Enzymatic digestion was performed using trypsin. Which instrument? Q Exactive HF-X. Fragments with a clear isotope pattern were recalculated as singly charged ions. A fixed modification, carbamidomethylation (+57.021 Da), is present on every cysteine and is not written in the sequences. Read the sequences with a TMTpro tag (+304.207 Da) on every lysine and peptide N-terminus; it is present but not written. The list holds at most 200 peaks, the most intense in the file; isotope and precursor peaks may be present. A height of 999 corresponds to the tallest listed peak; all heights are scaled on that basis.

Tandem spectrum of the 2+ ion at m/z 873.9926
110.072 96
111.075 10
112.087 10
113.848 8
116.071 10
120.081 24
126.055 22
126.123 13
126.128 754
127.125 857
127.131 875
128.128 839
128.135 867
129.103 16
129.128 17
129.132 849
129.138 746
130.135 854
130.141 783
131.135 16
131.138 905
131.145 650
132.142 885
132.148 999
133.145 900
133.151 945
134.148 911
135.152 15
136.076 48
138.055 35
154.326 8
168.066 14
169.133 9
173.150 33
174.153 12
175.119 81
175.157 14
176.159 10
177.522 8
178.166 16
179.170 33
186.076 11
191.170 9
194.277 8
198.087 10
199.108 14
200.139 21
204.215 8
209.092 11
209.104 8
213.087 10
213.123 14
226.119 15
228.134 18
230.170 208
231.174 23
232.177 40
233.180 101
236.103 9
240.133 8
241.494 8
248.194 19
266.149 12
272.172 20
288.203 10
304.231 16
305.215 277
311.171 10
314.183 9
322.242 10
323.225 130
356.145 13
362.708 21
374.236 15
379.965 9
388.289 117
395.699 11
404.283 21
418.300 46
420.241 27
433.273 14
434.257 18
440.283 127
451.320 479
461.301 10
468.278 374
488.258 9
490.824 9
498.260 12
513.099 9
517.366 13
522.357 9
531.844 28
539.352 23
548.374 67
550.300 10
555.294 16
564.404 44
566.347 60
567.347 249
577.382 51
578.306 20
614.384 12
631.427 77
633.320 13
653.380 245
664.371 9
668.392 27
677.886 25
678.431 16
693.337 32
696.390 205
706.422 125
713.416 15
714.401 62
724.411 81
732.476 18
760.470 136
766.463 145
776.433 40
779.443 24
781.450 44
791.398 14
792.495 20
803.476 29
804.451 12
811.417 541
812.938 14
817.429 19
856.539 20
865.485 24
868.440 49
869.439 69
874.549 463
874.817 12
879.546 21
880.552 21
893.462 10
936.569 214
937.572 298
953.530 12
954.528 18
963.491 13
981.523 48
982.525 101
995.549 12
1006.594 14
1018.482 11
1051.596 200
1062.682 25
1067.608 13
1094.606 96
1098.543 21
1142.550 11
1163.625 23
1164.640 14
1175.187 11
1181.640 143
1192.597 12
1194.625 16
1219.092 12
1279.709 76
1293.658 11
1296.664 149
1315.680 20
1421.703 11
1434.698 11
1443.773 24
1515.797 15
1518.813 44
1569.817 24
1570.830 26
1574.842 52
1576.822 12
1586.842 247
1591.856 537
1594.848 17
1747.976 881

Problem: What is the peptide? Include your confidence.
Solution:
1. YVEN(+0.98)GIISDK 99%

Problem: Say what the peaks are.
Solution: tag reporter = 132.148, tag reporter = 133.151, tag reporter = 134.148, tag reporter = 131.138, tag reporter = 133.145, tag reporter = 132.142, tag reporter = 127.131, tag reporter = 128.135, tag reporter = 127.125, tag reporter = 130.135, tag reporter = 129.132, tag reporter = 128.128, tag reporter = 130.141, tag reporter = 126.128, tag reporter = 129.138, tag reporter = 131.145, b4 = 811.417, y1 = 451.320, b1 = 468.278, cleaved tag = 305.215, b2 = 567.347, y3 = 653.380, y6 = 936.569, b3 = 696.390, y7 = 1051.596, b9 = 1296.664, y4 = 766.463, b8 = 1181.640, b7 = 1094.606, y9 = 1279.709, y2 = 566.347, b5 = 868.440, imm(Y) = 136.076, b6 = 981.523, a3 = 668.392, precursor-NH3++ = 865.485, b8-H2O = 1163.625, a2 = 539.352, y5 iso1 = 880.552, y5 = 879.546, tag reporter = 129.128, tag reporter = 131.135, tag reporter = 135.152, tag reporter = 126.123, a6 = 953.530

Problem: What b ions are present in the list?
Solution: b1, b2, b3, b4, b5, b6, b7, b8 and b9.